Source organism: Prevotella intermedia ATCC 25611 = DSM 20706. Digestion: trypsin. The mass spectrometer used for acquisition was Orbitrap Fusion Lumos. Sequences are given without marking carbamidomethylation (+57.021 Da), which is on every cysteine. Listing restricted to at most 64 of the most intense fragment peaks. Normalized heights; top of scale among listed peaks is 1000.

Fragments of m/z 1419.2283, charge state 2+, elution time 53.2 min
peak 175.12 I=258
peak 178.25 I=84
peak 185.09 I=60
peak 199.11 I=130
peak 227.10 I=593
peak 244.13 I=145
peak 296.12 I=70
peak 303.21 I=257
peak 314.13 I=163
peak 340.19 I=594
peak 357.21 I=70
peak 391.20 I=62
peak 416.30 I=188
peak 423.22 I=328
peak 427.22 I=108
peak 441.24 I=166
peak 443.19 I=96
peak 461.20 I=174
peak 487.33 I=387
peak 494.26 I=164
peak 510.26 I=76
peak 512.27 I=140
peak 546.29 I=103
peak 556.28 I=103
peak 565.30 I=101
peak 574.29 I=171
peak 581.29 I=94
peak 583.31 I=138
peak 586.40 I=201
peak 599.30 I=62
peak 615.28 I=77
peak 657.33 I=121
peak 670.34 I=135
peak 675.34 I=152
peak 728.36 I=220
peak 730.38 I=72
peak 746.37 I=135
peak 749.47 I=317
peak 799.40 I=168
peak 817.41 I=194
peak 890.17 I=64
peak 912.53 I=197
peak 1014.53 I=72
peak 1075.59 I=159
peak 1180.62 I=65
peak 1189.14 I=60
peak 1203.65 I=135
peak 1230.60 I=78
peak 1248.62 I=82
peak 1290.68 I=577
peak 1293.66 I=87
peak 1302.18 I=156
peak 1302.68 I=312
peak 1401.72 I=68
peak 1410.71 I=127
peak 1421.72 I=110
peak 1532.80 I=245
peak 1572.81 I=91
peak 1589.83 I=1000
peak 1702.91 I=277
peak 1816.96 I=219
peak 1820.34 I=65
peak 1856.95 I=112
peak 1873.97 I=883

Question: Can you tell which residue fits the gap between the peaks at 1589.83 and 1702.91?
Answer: That is a gap of 113.08, so it matches leucine or isoleucine (L/I) (residue mass 113.08).

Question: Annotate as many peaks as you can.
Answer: 175.12 [y1] | 303.21 [y2] | 416.30 [y3] | 487.33 [y4] | 586.40 [y5] | 749.47 [y6] | 912.53 [y7] | 1075.59 [y8] | 1203.65 [y9] | 1290.68 [y10] | 1532.80 [y12] | 1589.83 [y13] | 1702.91 [y14] | 1816.96 [y15] | 1873.97 [y16] | 1189.14 [y21^2] | 1302.18 [y23^2] | 461.20 [b4] | 574.29 [b5] | 675.34 [b6] | 746.37 [b7] | 817.41 [b8] | 1248.62 [b12] | 1572.81 [y13-17] | 1856.95 [y16-17] | 1180.62 [y21-17^2] | 1293.66 [y23-17^2] | 443.19 [b4-18] | 556.28 [b5-18] | 657.33 [b6-18] | 728.36 [b7-18] | 799.40 [b8-18] | 1230.60 [b12-18] | 1401.72 [b14-17] | 546.29 [a5] | 1410.71 [prec-17^2] | 185.09 [int SP] | 199.11 [int PE-28] | 227.10 [int PE] | 244.13 [int TAA] | 296.12 [int SPE-18] | 314.13 [int SPE] | 340.19 [int PEL] | 357.21 [int LTAA] | 391.20 [int TAAF] | 427.22 [int SPEL] | 441.24 [int PELT] | 512.27 [int PELTA] | 583.31 [int PELTAA] | 1302.68 [y23^2 iso1]

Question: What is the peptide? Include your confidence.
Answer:
#1 FSPELTAAFGNLGIESQYYYVAIKR 99%

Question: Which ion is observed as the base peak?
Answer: Ion y13 is the peak at m/z 1589.83: the last 13 residues (GIESQYYYVAIKR), charge 1+.

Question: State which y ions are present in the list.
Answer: y1, y2, y3, y4, y5, y6, y7, y8, y9, y10, y12, y13, y14, y15, y16, y21 and y23.